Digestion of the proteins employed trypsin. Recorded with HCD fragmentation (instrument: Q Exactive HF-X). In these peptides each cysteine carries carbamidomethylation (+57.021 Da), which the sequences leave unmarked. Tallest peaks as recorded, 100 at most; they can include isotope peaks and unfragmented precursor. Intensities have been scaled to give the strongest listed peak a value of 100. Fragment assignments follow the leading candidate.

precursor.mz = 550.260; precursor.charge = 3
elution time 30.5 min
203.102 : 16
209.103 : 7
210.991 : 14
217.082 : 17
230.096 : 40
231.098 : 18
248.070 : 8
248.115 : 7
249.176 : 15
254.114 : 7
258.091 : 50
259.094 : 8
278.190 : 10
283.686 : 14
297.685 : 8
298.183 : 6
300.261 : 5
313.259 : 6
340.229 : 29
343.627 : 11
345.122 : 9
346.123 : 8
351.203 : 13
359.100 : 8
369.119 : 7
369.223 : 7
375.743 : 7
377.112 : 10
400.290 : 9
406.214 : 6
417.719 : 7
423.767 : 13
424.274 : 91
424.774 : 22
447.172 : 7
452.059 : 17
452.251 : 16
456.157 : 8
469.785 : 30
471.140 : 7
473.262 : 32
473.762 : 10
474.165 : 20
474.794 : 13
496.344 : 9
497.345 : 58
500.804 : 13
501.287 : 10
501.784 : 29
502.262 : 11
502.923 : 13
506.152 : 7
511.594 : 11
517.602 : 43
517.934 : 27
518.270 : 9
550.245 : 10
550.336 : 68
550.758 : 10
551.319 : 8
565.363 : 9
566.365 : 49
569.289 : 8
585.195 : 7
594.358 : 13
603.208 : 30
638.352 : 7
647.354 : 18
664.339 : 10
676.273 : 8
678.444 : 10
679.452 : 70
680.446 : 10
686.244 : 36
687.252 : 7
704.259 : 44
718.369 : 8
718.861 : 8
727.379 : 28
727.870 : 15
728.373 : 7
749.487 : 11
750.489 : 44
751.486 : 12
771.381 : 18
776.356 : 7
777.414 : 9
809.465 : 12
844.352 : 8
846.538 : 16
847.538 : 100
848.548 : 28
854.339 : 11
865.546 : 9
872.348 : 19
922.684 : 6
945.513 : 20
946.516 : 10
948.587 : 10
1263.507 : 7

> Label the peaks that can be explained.
ion	m/z
y8-H3PO4	847.538
y8-H3PO4²⁺	424.274
y6-H3PO4	679.452
y4	497.345
b2	258.091
y5-H3PO4	566.365
b6	704.259
y7-H3PO4	750.489
prec-H3PO4³⁺	517.602
a2	230.096
b6-H2O	686.244
y8²⁺	473.262
b5	603.208
y6-H3PO4²⁺	340.229
y13-H3PO4²⁺	727.379
y8-H3PO4 iso1	848.548
prec-H3PO4³⁺ iso1	517.934
y8-H3PO4²⁺ iso1	424.774
y8	945.513
b4	474.165
b8	872.348
y12-H3PO4²⁺	647.354
internal ET	231.098
internal SE	217.082
internal ET-CO	203.102
y4²⁺	249.176
y5-H3PO4²⁺	283.686
y9-H3PO4²⁺	474.794
y7-H3PO4 iso1	751.486
b8-H2O	854.339
y9-H3PO4	948.587
y5	664.339
y8 iso1	946.516
internal CSE	377.112
y8²⁺ iso1	473.762
prec-H3PO4³⁺ iso2	518.270
y3	400.290
b3	345.122
y6	777.414
internal CS	248.070
internal EE	259.094
internal SEE	346.123
internal CSE-H2O	359.100
a8	844.352
b4-H2O	456.157
internal CSEE	506.152
b5-H2O	585.195
b6-H2O iso1	687.252
y13²⁺	776.356
y7-H3PO4²⁺	375.743
internal SEET	447.172
y2	313.259

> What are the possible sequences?
  PCSEETPAIS(+79.97)PSK(+4.03)R(+6.02), probability 99%

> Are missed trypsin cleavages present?
There are none.